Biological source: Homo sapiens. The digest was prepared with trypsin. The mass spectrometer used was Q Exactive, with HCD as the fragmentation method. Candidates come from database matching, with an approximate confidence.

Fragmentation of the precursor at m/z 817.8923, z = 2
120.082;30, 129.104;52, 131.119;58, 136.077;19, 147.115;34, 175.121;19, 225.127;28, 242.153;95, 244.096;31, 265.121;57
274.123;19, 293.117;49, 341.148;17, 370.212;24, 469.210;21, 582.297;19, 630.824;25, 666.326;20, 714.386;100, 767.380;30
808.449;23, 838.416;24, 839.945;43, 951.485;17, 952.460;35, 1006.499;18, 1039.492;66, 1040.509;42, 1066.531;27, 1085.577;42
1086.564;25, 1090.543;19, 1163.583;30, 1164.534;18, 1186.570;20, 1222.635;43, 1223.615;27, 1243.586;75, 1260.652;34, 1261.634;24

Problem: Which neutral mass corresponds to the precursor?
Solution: A neutral mass of 1633.770 Da follows from (m/z − 1.00728) × 2.

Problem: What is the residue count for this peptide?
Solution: It contains 14 residues.

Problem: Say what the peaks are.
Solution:
175.121	y1
666.326	y5
767.380	y6
838.416	y7
952.460	y8
1039.492	y9
1186.570	y10
1243.586	y11
293.117	b2
265.121	a2
120.082	immonium F
136.077	immonium Y

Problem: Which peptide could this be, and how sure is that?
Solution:
1. EYVGFSNATFQSER (near certain, 99%)